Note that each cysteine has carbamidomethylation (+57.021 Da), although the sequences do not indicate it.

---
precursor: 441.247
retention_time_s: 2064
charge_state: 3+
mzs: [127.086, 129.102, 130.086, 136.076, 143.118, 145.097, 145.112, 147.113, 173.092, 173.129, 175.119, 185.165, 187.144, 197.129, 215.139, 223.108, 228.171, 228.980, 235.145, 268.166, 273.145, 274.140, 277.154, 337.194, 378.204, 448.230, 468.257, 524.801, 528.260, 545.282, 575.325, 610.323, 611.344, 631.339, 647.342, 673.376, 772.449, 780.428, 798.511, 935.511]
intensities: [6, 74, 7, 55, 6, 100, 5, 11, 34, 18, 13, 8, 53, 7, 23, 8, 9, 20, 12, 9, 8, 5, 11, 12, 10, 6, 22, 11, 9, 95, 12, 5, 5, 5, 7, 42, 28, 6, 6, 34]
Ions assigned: Imm-Y at 136.076, a2 at 145.097, b2 at 173.092, y1 at 175.119, internal TL-CO at 187.144, internal TL-H2O at 197.129, internal TL at 215.139, internal VK at 228.171, y4^2+ at 273.145, b3 at 274.140, internal LY at 277.154, y5^2+ at 337.194, internal TLY at 378.204, y3 at 448.230, y7^2+ at 468.257, y8^2+ at 524.801, y4-NH3 at 528.260, y4 at 545.282, y9^2+ at 575.325, b6-H2O at 631.339, y5 at 673.376, y6 at 772.449, y7 at 935.511
Ranked matches:
- TATLYVKPWSR | near certain
Mods: none
Formula: C62H96N16O16
Calculated mass: 1320.7190 Da
Intensity explained: 74%
Backbone bonds with an ion: 8 of 10
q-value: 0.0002
Order taken from the database: T1-A2, W9-S10

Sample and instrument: Sample conditions: organism: Metallosphaera javensis and Candidatus Micrarchaeota ARM-1; material: whole cells; treatment: co-culture with symbiont ARM-1. Protease: trypsin. Acquisition details: instrument Orbitrap Exploris 480, fragmentation HCD.